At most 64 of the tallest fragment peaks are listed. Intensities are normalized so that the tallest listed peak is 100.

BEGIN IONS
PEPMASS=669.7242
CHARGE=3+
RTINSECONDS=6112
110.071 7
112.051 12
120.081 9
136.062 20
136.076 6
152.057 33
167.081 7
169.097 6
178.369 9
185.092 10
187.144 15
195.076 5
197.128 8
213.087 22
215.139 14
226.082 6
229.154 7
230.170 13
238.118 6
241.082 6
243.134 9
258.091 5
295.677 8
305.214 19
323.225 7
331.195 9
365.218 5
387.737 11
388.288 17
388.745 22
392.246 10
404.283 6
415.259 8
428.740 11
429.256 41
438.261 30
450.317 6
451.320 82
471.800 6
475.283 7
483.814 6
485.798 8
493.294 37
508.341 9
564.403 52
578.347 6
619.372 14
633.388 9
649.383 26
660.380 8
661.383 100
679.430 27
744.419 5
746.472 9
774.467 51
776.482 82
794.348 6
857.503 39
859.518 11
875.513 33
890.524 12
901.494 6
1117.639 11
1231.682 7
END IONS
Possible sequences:
* [+304.2071]-STPAITLENPDIK[+304.2071] (prob. 99%)
Mods: a TMTpro tag on the N-terminus and a TMTpro tag on K13; Formula: C77[13C]14H153N17[15N]4O28; Bonds covered: 10 of 12; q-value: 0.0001; Source protein: NADH-cytochrome b5 reductase 3 (Cyb5r3, Q9DCN2)
Explained peaks:
169.097  internal PA
185.092  internal PD-CO
187.144  internal IT-CO
197.128  internal IT-H2O
213.087  internal PD
215.139  internal IT
243.134  internal LE
305.214  tag ion
388.745  y4^2
392.246  b1
451.320  y1
475.283  b2-H2O
493.294  b2
564.403  y2
633.388  a4
661.383  b4
679.430  y3
746.472  a5
774.467  b5
776.482  y4
857.503  b6-H2O
875.513  b6
890.524  y5
1117.639  b8
1231.682  b9

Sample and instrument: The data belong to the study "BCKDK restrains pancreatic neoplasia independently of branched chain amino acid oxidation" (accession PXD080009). Biological source: Mus musculus. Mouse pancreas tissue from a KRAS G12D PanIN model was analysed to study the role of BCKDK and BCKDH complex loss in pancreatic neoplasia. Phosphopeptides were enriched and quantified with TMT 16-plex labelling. Experimental condition: material: pancreas tissue; extract: phosphopeptide enrichment (Fe-NTA). The proteins had been digested by trypsin. The measurements used Orbitrap Fusion Lumos as the mass spectrometer and HCD for fragmentation.